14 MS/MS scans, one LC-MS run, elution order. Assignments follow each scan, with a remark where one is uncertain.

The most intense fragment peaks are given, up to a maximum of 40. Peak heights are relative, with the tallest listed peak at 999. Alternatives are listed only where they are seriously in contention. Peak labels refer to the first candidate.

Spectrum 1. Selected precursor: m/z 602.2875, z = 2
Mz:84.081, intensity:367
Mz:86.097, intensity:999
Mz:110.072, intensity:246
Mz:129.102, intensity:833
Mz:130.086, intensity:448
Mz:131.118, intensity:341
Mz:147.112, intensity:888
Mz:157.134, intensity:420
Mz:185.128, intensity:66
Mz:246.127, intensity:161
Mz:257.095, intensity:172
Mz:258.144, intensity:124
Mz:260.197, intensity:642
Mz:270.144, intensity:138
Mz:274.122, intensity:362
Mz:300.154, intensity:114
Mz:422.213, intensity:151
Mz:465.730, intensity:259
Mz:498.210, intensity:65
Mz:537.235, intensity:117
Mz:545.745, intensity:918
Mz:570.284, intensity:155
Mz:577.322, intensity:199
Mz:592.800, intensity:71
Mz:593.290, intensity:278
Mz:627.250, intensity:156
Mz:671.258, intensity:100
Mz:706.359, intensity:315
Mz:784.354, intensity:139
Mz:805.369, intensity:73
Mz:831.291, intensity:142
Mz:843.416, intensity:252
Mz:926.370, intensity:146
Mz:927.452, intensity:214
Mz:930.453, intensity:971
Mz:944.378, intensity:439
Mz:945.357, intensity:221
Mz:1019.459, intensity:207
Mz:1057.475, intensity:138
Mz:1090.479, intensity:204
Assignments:
84.081 immonium K-NH3
86.097 immonium L/I
110.072 immonium H
129.102 y1-H2O+
130.086 y1-NH3+
147.112 y1+
246.127 a2+
260.197 y2+
274.122 b2+
422.213 y7++
465.730 y8++
498.210 b4+
537.235 y9-NH3++
545.745 y9++
577.322 y5+
593.290 parent-H2O++
627.250 b5+
706.359 y6+
843.416 y7+
926.370 b8-H2O+
930.453 y8+
944.378 b8+
1057.475 b9+
1090.479 y9+
Proposed peptide: IC[Carbamidomethyl]SHESTELK
Probability correct: 0.99
Intensity explained: 78% | Protein: S-formylglutathione hydrolase (A0A7M7Q0H1) | Taxon: Nasonia vitripennis | Precursor neutral mass: 1202.560 Da

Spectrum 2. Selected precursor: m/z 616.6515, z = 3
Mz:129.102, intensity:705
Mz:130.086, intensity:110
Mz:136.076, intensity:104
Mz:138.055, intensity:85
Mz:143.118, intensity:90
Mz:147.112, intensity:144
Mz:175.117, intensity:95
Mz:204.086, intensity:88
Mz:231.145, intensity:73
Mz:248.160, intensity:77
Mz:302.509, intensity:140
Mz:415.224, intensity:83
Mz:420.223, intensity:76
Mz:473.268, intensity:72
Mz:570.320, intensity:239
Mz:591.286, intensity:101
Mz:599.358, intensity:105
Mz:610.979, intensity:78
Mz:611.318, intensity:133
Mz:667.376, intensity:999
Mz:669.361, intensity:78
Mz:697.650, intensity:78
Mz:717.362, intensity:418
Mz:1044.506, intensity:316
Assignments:
129.102 y1-H2O+
130.086 y1-NH3+
136.076 immonium Y
147.112 y1+
248.160 y2+
415.224 b4+
420.223 int. PPPQ
473.268 y4+
570.320 y5+
591.286 b11++
610.979 parent-NH3+++
611.318 parent-NH3+++ isotope
667.376 y6+
717.362 y13++
1044.506 b10+
Proposed peptide: KGQTPPGQSYHPPPQTK
Probability correct: 0.90
Intensity explained: 81% | Protein: Colicin E3-like ribonuclease domain-containing protein (A0A7M7QIC8) | Taxon: Nasonia vitripennis | Precursor neutral mass: 1846.933 Da

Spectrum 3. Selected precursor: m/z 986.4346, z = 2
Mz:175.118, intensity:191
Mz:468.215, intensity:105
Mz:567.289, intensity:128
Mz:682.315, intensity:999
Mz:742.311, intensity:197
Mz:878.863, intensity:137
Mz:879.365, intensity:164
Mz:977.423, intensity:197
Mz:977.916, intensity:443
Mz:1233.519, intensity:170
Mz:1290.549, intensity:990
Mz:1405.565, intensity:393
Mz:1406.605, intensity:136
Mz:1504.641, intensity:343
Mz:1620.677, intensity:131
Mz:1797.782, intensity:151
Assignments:
175.118 y1+
468.215 b4+
567.289 b5+
682.315 b6+
742.311 y6+
878.863 y15++
879.365 y15++ isotope
977.423 parent-H2O++
977.916 parent-NH3++
1233.519 y10+
1290.549 y11+
1405.565 y12+
1504.641 y13+
Proposed peptide: KSHDVDGPQHEYMTGDR
Probability correct: 0.90
Intensity explained: 91% | Protein: Uncharacterized protein (A0A7M7TCF4) | Taxon: Nasonia vitripennis | Precursor neutral mass: 1970.855 Da

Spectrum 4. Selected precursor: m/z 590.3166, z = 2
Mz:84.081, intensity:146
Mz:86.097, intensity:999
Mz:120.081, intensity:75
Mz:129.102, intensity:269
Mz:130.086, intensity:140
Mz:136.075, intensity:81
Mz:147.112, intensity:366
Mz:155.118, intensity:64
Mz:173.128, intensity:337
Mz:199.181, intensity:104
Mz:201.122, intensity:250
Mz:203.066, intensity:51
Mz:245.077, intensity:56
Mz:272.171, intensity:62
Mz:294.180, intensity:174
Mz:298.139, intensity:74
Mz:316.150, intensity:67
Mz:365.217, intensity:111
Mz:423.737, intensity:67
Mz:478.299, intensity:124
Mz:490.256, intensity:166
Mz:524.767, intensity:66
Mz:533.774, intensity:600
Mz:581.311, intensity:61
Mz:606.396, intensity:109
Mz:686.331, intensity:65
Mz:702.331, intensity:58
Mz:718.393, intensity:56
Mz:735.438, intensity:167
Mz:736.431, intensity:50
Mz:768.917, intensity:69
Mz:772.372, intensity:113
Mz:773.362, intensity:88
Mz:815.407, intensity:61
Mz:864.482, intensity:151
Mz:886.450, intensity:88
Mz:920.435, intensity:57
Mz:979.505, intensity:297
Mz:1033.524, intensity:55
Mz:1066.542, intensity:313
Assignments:
84.081 immonium K-NH3
86.097 immonium L/I
120.081 immonium F
129.102 y1-H2O+
130.086 y1-NH3+
147.112 y1+
173.128 a2+
201.122 b2+
203.066 int. SD
245.077 int. DE
294.180 y2+
298.139 b3-H2O+
316.150 b3+
365.217 y3+
423.737 y7-H2O++
478.299 y4+
490.256 y8++
524.767 y9-H2O++
533.774 y9++
581.311 parent-H2O++
606.396 y5+
702.331 b6+
735.438 y6+
815.407 b7+
864.482 y7+
886.450 b8+
979.505 y8+
1033.524 b9+
1066.542 y9+
Proposed peptide: LSDEEKLAFK
Probability correct: 0.99
Intensity explained: 87% | Protein: Enolase-phosphatase E1 (A0A7M7Q3N3) | Taxon: Nasonia vitripennis | Precursor neutral mass: 1178.619 Da

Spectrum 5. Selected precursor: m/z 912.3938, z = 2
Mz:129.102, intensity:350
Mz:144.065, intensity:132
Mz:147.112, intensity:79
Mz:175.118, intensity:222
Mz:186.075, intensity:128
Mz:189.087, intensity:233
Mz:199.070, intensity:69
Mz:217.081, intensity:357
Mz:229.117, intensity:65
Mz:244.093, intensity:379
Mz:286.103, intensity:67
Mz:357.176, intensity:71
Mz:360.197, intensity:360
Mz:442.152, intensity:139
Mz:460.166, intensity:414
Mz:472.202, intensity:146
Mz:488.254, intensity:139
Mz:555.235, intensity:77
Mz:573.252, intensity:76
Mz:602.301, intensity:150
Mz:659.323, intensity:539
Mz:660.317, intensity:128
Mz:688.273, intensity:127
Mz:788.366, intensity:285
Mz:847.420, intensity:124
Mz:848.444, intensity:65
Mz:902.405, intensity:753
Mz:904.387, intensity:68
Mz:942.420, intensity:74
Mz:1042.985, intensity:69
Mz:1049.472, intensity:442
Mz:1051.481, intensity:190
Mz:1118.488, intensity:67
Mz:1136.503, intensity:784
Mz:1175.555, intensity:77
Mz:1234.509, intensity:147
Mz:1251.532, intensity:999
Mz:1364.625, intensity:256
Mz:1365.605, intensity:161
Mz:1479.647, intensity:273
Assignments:
175.118 y1+
189.087 a2+
199.070 b2-H2O+
217.081 b2+
229.117 int. DL
244.093 int. QD
357.176 int. QDL
360.197 y3+
442.152 b4-H2O+
460.166 b4+
472.202 int. QDLD
488.254 y4+
555.235 b5-H2O+
573.252 b5+
602.301 y5+
659.323 y6+
688.273 b6+
788.366 y7+
902.405 y8+
1049.472 y9+
1118.488 y10-H2O+
1136.503 y10+
1234.509 y11-NH3+
1251.532 y11+
1364.625 y12+
1479.647 y13+
Proposed peptide: SEQDLDSFNEGNQGQR
Probability correct: 0.99
Intensity explained: 82% | Protein: Cytosolic purine 5'-nucleotidase (100121482, A0A7M7M201) | Taxon: Nasonia vitripennis | Precursor neutral mass: 1822.773 Da

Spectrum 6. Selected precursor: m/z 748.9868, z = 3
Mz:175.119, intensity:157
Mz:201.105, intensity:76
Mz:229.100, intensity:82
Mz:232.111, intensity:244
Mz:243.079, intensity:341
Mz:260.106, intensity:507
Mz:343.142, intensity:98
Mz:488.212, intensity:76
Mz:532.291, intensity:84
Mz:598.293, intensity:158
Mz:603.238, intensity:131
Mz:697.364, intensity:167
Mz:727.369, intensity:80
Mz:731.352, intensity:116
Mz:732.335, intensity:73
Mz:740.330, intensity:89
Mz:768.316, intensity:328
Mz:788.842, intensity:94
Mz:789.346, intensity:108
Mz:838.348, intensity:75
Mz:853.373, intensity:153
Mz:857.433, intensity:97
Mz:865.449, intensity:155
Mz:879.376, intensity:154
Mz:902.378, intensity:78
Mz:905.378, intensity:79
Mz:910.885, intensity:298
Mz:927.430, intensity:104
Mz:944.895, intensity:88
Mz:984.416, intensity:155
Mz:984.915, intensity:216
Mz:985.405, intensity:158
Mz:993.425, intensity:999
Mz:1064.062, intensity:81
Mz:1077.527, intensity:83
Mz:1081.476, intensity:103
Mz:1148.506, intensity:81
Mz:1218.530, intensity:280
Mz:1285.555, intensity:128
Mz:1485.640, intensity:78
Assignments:
201.105 int. PM-CO
229.100 int. PM
232.111 a2+
260.106 b2+
343.142 int. PMN
488.212 int. PFNE
603.238 int. PFNED
768.316 y6+
879.376 y15++
905.378 y7+
944.895 y16++
984.416 y17-H2O++
984.915 y17-NH3++
993.425 y17++
1148.506 y9+
1285.555 y10+
1485.640 y12+
Proposed peptide: VC[Carbamidomethyl]PMNSAAEHKDHPFNEDF
Probability correct: 0.90
Intensity explained: 53% | Protein: NADP-dependent oxidoreductase domain-containing protein (A0A7M6W5M5) | Taxon: Nasonia vitripennis | Precursor neutral mass: 2243.939 Da

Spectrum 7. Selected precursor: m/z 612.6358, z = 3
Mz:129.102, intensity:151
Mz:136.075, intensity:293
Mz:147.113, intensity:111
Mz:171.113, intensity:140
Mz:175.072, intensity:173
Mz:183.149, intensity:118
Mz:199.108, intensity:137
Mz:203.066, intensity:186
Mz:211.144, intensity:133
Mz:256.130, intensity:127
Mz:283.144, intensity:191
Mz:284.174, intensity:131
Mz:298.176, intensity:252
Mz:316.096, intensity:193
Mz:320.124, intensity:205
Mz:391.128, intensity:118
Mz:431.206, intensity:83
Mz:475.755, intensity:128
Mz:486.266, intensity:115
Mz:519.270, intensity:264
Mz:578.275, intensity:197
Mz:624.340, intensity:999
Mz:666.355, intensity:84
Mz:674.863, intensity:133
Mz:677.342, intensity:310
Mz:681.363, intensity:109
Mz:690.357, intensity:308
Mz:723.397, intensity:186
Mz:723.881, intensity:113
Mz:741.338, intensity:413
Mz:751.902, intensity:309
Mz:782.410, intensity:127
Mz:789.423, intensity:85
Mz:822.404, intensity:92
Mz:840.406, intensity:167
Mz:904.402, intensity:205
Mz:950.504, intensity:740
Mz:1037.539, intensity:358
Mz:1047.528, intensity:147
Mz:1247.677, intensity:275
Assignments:
129.102 y1-H2O+
136.075 immonium Y
147.113 y1+
171.113 int. PT-CO
175.072 a2+
183.149 int. PL-CO
199.108 int. PT
203.066 b2+
211.144 int. PL
256.130 int. GPT
298.176 int. PLS
316.096 b3-H2O+
391.128 b4+
475.755 y8++
519.270 y9++
624.340 y11++
666.355 y12-NH3++
674.863 y12++
681.363 y5+
723.397 y13++
751.902 y14++
782.410 y6+
950.504 y8+
1037.539 y9+
1247.677 y11+
Proposed peptide: DSMGPTPLSPATYTNRK
Probability correct: 0.99
Intensity explained: 68% | Protein: Uncharacterized protein (A0A7M7Q3P4) | Taxon: Nasonia vitripennis | Precursor neutral mass: 1834.886 Da
Likely also present: GDFYYFM[Oxidation]HK (2+), giving y2+ 284.174, b3+ 320.124, y3+ 431.206, y4+ 578.275, y5+ 741.338, y6+ 904.402

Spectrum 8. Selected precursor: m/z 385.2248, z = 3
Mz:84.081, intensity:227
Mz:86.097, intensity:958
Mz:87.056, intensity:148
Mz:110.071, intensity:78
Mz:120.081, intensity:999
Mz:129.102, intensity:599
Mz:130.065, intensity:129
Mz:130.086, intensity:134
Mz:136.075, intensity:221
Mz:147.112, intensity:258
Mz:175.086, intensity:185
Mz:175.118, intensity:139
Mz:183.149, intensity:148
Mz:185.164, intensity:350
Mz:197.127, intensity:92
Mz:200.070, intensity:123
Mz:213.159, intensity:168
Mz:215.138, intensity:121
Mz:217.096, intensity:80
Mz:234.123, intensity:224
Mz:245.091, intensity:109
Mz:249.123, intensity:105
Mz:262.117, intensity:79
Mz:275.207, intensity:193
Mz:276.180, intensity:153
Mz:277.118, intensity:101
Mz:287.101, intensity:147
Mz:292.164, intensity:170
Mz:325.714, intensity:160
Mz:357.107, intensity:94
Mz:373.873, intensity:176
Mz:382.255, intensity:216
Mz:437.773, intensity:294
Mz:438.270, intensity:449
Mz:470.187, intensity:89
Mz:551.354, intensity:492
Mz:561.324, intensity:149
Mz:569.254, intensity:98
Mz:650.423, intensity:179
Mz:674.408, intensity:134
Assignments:
84.081 immonium K-NH3
86.097 immonium L/I
87.056 a1+
120.081 immonium F
129.102 y1-H2O+
130.086 y1-NH3+
136.075 immonium Y
147.112 y1+
185.164 int. LV-CO
213.159 int. LV
234.123 a2+
245.091 b2-NH3+
249.123 int. FE-CO
262.117 b2+
275.207 y2+
276.180 y4++
277.118 int. FE
292.164 int. YK
325.714 y5++
382.255 y6++
437.773 y7-H2O++
438.270 y3+
551.354 y4+
650.423 y5+
Proposed peptide: NFELVLYKK
Probability correct: 0.99
Intensity explained: 78% | Protein: CS domain-containing protein (100114871, A0A7M7QHC0) | Taxon: Nasonia vitripennis | Precursor neutral mass: 1152.653 Da

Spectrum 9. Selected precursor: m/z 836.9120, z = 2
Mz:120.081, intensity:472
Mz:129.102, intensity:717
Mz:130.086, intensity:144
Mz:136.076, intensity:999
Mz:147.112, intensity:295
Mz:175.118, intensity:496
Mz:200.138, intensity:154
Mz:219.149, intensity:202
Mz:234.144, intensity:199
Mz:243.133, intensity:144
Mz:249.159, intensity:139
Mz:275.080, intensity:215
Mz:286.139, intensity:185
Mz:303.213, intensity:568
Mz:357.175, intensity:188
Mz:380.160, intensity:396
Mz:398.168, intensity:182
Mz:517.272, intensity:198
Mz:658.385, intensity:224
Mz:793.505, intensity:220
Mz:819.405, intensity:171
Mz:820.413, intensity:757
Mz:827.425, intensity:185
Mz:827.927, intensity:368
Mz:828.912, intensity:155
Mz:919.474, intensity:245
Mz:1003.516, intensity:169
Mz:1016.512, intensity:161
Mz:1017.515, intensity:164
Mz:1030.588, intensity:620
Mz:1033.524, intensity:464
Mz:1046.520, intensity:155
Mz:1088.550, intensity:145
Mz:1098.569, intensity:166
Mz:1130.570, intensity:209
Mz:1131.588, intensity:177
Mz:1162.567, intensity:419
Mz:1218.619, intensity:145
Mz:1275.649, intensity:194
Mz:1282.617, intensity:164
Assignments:
120.081 immonium F
136.076 immonium Y
175.118 y1+
243.133 int. LE
303.213 y2+
357.175 int. LEN
380.160 b3-H2O+
398.168 b3+
820.413 y7+
919.474 y8+
1033.524 y9+
1162.567 y10+
1275.649 y11+
Proposed peptide: FSYLENVSSDLDKR
Probability correct: 0.99
Intensity explained: 48% | Protein: Eukaryotic translation initiation factor 4 gamma 3-like (A0A7M6UG08) | Taxon: Nasonia vitripennis | Precursor neutral mass: 1671.809 Da

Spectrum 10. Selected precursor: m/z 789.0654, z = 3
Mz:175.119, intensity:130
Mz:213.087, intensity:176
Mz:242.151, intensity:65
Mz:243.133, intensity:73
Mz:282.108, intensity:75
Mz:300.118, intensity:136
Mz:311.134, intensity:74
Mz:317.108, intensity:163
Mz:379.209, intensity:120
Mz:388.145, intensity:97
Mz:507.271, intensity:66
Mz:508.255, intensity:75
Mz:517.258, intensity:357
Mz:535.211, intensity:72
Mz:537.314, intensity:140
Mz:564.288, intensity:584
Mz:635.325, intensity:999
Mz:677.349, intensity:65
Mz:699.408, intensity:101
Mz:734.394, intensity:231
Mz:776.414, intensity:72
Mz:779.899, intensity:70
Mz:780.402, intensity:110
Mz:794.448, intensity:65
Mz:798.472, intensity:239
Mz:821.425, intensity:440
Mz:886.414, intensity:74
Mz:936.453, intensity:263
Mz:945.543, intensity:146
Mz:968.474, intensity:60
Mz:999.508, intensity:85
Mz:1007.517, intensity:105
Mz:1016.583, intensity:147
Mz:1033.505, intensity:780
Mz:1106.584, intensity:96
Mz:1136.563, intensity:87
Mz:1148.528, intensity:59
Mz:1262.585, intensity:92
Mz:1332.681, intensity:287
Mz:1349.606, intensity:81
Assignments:
175.119 y1+
213.087 int. DP
242.151 int. QL
243.133 int. LE
282.108 int. PDS-H2O
300.118 int. PDS
317.108 int. SGGD
379.209 y3+
507.271 y4+
508.255 y10-H2O++
517.258 y10++
564.288 y5+
635.325 y6+
699.408 b6+
734.394 y7+
798.472 b7+
821.425 y8+
936.453 y9+
945.543 b8+
1016.583 b9+
1033.505 y10+
1148.528 y11+
1262.585 y13+
1332.681 b13+
1349.606 y14+
Proposed peptide: IKSQLEVFASGGDPDSVAGQFGR
Probability correct: 0.99
Intensity explained: 82% | Protein: Eukaryotic translation initiation factor 3 subunit L (100114220, A0A7M7G384) | Taxon: Nasonia vitripennis | Precursor neutral mass: 2364.174 Da

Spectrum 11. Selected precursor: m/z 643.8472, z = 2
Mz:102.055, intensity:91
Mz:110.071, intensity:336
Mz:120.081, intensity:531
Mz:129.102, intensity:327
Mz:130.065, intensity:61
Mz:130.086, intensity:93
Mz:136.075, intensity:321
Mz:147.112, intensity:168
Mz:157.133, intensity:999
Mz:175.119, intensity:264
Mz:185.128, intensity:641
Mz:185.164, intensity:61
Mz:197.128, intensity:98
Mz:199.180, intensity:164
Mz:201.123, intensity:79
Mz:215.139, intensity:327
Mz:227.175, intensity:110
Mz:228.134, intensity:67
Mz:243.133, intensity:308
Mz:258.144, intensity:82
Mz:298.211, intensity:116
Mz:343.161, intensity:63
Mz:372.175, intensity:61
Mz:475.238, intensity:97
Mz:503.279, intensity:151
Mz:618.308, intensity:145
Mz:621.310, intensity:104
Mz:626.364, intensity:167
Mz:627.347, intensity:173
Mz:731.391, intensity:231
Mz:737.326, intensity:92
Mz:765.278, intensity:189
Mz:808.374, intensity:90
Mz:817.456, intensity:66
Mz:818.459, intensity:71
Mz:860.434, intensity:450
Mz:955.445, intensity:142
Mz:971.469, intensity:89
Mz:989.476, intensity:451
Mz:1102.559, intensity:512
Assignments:
102.055 immonium E
129.102 y1-H2O+
130.086 y1-NH3+
147.112 y1+
157.133 a2+
185.128 b2+
199.180 int. IL-CO
215.139 int. LE-CO
227.175 int. IL
228.134 int. NL
243.133 int. LE
258.144 y2-H2O+
298.211 b3+
343.161 int. LDN
372.175 int. LEE
503.279 y4+
618.308 y5+
731.391 y6+
860.434 y7+
971.469 y8-H2O+
989.476 y8+
1102.559 y9+
Proposed peptide: AILEELDNLEK
Probability correct: 0.99
Intensity explained: 66% | Protein: Phosphoenolpyruvate carboxykinase [GTP] (100115526, A0A7M7G288) | Taxon: Nasonia vitripennis | Precursor neutral mass: 1285.680 Da
Likely also present: DYHADYPIFAFDYHR (3+), giving y1+ 175.119, y3+ 475.238, b6+ 765.278, y6+ 808.374, y7+ 955.445

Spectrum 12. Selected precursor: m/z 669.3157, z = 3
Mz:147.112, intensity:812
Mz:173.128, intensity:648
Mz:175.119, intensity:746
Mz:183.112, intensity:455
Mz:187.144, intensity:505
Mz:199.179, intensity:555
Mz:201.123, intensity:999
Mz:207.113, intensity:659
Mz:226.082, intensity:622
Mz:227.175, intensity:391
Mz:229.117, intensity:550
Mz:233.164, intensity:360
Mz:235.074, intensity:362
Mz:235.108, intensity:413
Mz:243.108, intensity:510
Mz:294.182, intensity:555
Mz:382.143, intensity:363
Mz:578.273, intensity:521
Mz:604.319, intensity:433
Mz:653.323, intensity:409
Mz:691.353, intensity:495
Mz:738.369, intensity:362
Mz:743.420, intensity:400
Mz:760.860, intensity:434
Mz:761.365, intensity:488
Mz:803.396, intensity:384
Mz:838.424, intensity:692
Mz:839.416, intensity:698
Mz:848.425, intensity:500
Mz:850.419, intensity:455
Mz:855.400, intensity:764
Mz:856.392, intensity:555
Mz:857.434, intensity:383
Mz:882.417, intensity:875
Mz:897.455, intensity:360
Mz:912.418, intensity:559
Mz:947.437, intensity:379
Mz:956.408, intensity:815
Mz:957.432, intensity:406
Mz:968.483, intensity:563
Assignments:
147.112 y1+
226.082 b2-NH3+
243.108 b2+
294.182 y2+
760.860 y13++
761.365 y13++ isotope
850.419 y16-CH4SO++
882.417 y16++
Proposed peptide: NQSGVSEGALKEFSM[Oxidation]MFK
Probability correct: 0.35
Runners-up: NQSGVSEGALKEFSMM[Oxidation]FK, 0.25
Precursor neutral mass: 2004.925 Da

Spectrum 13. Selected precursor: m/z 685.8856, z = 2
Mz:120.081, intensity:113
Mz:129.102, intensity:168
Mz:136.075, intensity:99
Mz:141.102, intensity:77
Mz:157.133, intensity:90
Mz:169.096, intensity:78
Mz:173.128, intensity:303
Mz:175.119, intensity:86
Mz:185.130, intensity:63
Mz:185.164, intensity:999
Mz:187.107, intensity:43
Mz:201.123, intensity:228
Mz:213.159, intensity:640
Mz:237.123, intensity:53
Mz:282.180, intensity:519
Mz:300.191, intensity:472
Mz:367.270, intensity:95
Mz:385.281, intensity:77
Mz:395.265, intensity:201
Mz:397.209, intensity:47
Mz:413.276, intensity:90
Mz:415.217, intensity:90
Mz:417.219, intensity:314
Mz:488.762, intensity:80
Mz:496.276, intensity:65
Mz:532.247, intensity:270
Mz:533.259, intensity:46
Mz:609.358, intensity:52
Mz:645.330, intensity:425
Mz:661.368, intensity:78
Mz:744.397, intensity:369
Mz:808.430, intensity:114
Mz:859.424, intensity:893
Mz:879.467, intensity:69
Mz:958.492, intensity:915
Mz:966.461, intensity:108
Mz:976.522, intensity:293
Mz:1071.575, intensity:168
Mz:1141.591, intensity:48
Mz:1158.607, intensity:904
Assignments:
169.096 int. VS-H2O
173.128 int. SI-CO
175.119 y1+
185.164 a2+
187.107 int. VS
201.123 int. SI
213.159 b2+
282.180 b3-H2O+
300.191 b3+
385.281 a4+
395.265 b4-H2O+
413.276 b4+
415.217 int. SIVD
417.219 y3+
532.247 y4+
609.358 b6-H2O+
645.330 y5+
744.397 y6+
859.424 y7+
958.492 y8+
1071.575 y9+
1141.591 y10-NH3+
1158.607 y10+
Proposed peptide: LVSIVDVIDQNR
Probability correct: 0.99
Intensity explained: 83% | Protein: Large ribosomal subunit protein eL14 (A0A7M7QFP8) | Taxon: Nasonia vitripennis | Precursor neutral mass: 1369.757 Da

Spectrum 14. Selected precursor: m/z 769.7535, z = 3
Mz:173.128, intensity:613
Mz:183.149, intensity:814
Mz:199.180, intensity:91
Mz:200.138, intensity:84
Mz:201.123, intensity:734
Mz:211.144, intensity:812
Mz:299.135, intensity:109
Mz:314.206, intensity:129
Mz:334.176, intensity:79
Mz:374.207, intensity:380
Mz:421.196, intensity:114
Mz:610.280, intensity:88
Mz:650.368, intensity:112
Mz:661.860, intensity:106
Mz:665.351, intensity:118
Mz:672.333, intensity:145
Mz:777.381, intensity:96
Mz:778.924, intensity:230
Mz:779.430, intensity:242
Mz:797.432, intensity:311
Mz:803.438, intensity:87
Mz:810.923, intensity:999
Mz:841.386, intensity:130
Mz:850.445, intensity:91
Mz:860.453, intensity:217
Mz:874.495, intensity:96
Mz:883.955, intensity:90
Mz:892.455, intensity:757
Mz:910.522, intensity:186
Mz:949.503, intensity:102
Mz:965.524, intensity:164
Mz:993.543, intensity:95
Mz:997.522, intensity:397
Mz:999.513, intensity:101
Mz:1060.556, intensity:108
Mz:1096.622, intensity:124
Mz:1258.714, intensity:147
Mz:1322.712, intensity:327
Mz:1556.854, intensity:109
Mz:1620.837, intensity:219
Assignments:
173.128 a2+
183.149 int. IP-CO
200.138 y3-NH3++
201.123 b2+
211.144 int. IP
299.135 int. PSN
314.206 b3+
374.207 int. PIY
650.368 y5+
661.860 y11++
665.351 y17+++
672.333 int. PIYPSN
778.924 y14-CH4SO++
779.430 y14-CH4SO++ isotope
797.432 y6+
810.923 y14++
860.453 y15-CH4SO++
892.455 y15++
910.522 y7+
965.524 y17-CH4SO++
997.522 y17++
1096.622 y9+
1258.714 y11-CH4SO+
1322.712 y11+
1620.837 y14+
Proposed peptide: SIIPIYPSNPESVIFSM[Oxidation]LRK
Probability correct: 0.90
Intensity explained: 85% | Protein: Uncharacterized protein (A0A7M7Q3P4) | Taxon: Nasonia vitripennis | Precursor neutral mass: 2306.239 Da

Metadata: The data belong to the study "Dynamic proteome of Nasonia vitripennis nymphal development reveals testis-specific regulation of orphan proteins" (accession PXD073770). The sample was sourced from Nasonia vitripennis. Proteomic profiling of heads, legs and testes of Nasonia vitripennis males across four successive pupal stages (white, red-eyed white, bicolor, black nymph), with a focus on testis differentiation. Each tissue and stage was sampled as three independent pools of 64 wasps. Proteins were digested with trypsin. For these measurements the instrument was Q Exactive HF.